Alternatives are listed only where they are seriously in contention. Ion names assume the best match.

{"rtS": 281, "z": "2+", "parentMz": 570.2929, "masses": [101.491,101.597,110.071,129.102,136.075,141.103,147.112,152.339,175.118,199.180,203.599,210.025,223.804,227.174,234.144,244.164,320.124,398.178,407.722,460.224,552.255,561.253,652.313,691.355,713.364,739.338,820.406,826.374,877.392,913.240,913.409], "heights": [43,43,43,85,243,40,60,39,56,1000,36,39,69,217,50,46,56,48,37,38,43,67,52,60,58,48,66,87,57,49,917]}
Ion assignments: 129.102: y1-H2O, 147.112: y1, 199.180: a2, 227.174: b2, 234.144: y2, 652.313: y6, 739.338: y7, 826.374: y8, 913.409: y9
What it could be: {"LISSSTTTDSK": "99%"}
Modifications: none | Chemical formula: C46H82N12O21 | Intensity explained: 66% | Backbone bonds with an ion: 6 of 10 | Taxon: Dictyostelium discoideum

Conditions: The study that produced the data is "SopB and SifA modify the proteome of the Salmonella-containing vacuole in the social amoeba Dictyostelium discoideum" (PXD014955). Organisms in this study: Dictyostelium discoideum and Salmonella enterica subsp. enterica serovar Typhimurium str. 14028S. Conditions of this sample: fraction: gel slice 1. The sample was digested using trypsin. Peptides were fragmented with HCD and the spectra were recorded on Q Exactive.